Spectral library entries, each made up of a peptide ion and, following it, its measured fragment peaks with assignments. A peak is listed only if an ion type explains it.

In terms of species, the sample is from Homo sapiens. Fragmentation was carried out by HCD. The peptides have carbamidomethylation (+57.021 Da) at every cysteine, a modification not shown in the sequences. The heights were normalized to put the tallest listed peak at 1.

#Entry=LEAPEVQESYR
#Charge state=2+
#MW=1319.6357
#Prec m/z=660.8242
n,mass/charge,Rel. Int.,Ion
1,101.0710,0.18,imm Q
2,102.0549,0.23,imm E
3,112.0869,0.15,imm R-17
4,136.0754,0.57,imm Y
5,141.1018,0.06,int. AP-28
6,158.0920,0.10,y1-17
7,169.0967,0.06,int. AP
8,175.1185,0.56,y1
9,199.1069,0.24,int. PE-28
10,200.1394,0.03,int. VQ-28
11,201.1230,0.03,int. EV-28
12,215.1386,0.61,a2
13,217.0816,0.04,int. ES
14,227.1016,0.39,int. PE
15,228.1335,0.05,int. VQ
16,229.1157,0.04,int. EV
17,230.1132,0.03,int. QE-28
18,243.1331,1.00,b2
19,258.1082,0.04,int. QE
20,298.1380,0.05,int. EAP
21,314.1722,0.06,b3
22,326.1705,0.14,int. PEV
23,357.1771,0.04,int. EVQ
24,425.2120,0.13,y3
25,504.2423,0.41,y8^2
26,554.2542,0.17,y4
27,664.3041,0.04,y5-18
28,682.3152,0.25,y5
29,781.3807,0.38,y6
30,892.4191,0.04,y7-18
31,910.4242,0.30,y7
32,1007.4819,0.71,y8
33,1078.5115,0.34,y9
34,1207.5522,0.04,y10
ID confidence: 99%